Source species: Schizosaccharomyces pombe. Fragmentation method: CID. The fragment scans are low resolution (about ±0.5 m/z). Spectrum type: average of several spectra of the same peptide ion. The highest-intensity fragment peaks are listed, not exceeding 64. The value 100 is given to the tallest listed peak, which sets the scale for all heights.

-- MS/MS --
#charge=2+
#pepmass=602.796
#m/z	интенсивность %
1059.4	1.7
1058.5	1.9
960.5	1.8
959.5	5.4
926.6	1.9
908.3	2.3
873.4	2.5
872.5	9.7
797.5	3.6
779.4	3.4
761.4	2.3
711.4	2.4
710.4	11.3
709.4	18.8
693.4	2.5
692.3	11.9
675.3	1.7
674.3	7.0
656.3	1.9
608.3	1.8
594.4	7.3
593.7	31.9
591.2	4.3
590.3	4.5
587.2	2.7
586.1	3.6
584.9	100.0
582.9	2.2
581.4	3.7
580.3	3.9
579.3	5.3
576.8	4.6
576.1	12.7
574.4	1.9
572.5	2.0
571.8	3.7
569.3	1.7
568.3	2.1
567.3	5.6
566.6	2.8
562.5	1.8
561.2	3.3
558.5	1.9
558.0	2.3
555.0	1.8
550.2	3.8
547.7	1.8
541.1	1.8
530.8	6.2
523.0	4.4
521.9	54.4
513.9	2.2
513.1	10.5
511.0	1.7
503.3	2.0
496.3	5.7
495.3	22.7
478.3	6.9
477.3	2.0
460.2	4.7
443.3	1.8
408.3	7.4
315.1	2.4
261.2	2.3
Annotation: 521.9 y9-H2O++ | 593.7 precursor-H2O++ | 495.3 y4 | 709.4 y6 | 692.3 b7-H2O | 710.4 b7 | 872.5 y7 | 408.3 y3 | 530.8 y9++ | 959.5 y8 | 579.3 b6-H2O | 590.3 y5-H2O | 797.5 b8 | 779.4 b8-H2O | 873.4 y7 iso1 | 693.4 b7-H2O iso1 | 315.1 b4-H2O | 711.4 b7 iso1 | 261.2 y2 | 1058.5 b10 | 960.5 y8 iso1
Best hit: GSTSYTISFNK
Assignment confidence: secure, 99%
Mods: none | Monoisotopic mass: 1203.5772 Da | Backbone bonds with an ion: 8 of 10 | Protein: Uncharacterized protein C922.04 (SPAC922.04, Q9URX2) | Organism: Schizosaccharomyces pombe | Order not fixed by the main ion series: G1-S2, T6-I7